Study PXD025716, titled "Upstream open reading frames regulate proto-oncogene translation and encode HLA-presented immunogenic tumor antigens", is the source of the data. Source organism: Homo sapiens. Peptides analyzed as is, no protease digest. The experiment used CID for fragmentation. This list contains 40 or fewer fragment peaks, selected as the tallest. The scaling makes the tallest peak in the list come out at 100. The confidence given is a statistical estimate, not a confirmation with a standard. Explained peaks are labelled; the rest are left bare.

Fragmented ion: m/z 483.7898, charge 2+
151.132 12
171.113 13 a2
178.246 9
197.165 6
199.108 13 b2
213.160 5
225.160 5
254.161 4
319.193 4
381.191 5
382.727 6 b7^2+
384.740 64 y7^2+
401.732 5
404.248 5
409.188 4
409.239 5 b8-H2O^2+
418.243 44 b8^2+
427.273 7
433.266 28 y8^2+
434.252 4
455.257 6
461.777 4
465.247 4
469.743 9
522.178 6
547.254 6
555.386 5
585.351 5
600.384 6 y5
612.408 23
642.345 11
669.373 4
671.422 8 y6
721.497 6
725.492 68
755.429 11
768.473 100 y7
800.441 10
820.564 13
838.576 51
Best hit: TPPAQRLAL, probability 0.99
Backbone bonds with an ion: 6 of 8; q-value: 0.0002; Protein: Cyanocobalamin reductase / alkylcobalamin dealkylase (MMACHC, Q9Y4U1); Organism: Homo sapiens; Neutral mass: 965.565 Da; Residues whose order the peaks leave open: Q5-L7
Probable co-eluting peptide: KLLGPVLVK/2 at m/z 483.84, with y5 555.386, y6 612.408, b7 721.497, y7 725.492, b8 820.564, y8 838.576